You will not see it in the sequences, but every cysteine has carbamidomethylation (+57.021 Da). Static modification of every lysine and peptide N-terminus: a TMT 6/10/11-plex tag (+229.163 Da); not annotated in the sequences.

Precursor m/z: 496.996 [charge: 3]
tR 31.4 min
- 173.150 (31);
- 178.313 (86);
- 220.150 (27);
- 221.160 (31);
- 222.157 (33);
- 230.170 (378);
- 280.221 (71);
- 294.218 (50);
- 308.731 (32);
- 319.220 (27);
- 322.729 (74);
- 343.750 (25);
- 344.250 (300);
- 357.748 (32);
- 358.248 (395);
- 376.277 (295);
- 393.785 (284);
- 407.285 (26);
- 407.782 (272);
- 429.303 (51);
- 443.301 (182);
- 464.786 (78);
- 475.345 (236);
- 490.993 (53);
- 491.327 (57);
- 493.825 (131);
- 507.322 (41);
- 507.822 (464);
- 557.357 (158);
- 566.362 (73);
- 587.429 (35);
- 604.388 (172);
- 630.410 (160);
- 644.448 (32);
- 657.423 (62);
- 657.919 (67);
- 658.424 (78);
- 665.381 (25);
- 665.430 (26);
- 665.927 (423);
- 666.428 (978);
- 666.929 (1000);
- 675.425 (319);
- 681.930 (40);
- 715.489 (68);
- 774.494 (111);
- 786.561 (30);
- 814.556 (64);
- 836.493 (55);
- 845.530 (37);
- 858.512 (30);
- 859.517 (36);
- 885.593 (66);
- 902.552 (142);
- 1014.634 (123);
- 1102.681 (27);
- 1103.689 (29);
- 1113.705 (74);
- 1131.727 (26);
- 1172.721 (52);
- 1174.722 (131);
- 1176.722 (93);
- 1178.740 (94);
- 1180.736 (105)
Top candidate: KGAVAEVK 0.99
Elemental formula: C59[13C]12H124N13[15N]3O17
Backbone bonds with an ion: 7 of 7
Neutral mass: 1487.966 Da
Order not shown by the fragments: none
Matched peaks:
230.170,intact tag
294.218,b1 2+
322.729,b2 2+
358.248,b3 2+
376.277,y1
407.782,b4 2+
443.301,b5 2+
475.345,y2
490.993,precursor-H2O 3+
491.327,precursor-H2O 3+ isotope
507.822,b6 2+
557.357,b7 2+
587.429,b1
604.388,y3
644.448,b2
675.425,y4
715.489,b3
774.494,y5
786.561,a4
814.556,b4
845.530,y6
885.593,b5
902.552,y7
1014.634,b6
1113.705,b7

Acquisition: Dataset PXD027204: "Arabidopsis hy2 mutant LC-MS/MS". Taxon: Arabidopsis thaliana. Sample details: strain: Col-4; material: seedlings; genotype: wild type; medium: half-strength Murashige and Skoog, 1% sucrose, agar; fraction: 5. Proteins were subjected to digestion with trypsin. Fragmentation was carried out by HCD, with Orbitrap Fusion Lumos as the instrument.